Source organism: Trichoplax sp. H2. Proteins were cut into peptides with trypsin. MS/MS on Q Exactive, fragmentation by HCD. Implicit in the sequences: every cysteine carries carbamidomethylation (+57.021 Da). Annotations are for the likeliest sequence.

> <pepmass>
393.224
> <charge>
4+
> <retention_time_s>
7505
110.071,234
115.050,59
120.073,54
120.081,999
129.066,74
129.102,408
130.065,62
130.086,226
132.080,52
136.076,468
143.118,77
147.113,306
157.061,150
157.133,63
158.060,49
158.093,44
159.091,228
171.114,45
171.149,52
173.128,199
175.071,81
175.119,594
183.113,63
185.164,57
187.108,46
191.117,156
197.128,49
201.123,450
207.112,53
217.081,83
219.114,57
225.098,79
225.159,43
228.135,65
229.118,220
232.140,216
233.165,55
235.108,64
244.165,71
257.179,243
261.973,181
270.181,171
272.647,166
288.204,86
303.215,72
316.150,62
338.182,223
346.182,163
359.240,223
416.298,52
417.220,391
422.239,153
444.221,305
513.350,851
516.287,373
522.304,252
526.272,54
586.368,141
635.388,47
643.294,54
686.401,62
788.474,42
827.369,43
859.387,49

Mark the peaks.
* 110.07 = immonium H
* 120.08 = immonium F
* 158.09 = y1-NH3
* 173.13 = a2
* 175.12 = y1
* 183.11 = b2-H2O
* 201.12 = b2
* 257.18 = y4^2+
* 303.22 = y2
* 316.15 = int TDV
* 338.18 = b3
* 416.30 = y3
* 513.35 = y4
* 859.39 = b8

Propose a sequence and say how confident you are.
LSHSFATDVVPLKR (very high)

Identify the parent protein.
Ras-GAP domain-containing protein (TRIADDRAFT_37304, B3RR54, Trichoplax adhaerens), residues 52 to 65.

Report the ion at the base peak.
m/z 120.081 is immonium F: the immonium ion of phenylalanine.

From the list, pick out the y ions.
y1, y2, y3 and y4.